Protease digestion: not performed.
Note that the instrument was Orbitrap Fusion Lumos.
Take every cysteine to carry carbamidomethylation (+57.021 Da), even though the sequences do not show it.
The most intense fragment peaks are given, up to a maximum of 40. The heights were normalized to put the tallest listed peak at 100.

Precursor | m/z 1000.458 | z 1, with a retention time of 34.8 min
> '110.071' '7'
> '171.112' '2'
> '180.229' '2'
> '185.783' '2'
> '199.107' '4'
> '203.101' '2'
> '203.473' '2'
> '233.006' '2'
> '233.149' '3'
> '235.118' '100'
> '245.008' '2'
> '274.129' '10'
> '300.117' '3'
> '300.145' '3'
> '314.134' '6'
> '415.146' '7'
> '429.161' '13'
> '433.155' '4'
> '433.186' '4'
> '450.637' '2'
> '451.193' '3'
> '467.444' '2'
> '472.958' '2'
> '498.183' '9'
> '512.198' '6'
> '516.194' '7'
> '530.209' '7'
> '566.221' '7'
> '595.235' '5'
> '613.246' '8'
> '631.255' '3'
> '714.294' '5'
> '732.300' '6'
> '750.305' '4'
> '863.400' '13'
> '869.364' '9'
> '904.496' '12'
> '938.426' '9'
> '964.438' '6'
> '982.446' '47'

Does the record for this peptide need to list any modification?
None.

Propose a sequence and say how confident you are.
HPTDDTTTL
Chance of being right: 99%
Lower-ranked matches: -

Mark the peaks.
- Imm-H, 110.071
- internal PT-CO, 171.112
- internal PT, 199.107
- internal TT, 203.101
- y2, 233.149
- b2, 235.118
- internal PTD, 314.134
- internal PTDD, 429.161
- internal TDDT, 433.155
- b4-H2O, 433.186
- b4, 451.193
- internal PTDDT, 530.209
- b5, 566.221
- internal PTDDTT, 631.255
- b7-H2O, 750.305
- y8, 863.400
- b8, 869.364
- parent-H2O, 982.446

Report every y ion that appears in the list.
y2 and y8.

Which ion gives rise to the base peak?
m/z 235.118, ion b2, the first 2 residues (HP), charge 1+.

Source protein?
FXYD domain-containing ion transport regulator 5 (FXYD5, Q96DB9), residues 99 to 107.

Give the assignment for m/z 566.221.
m/z 566.221 is labelled b5, which refers to the first 5 residues (HPTDD), charge 1+.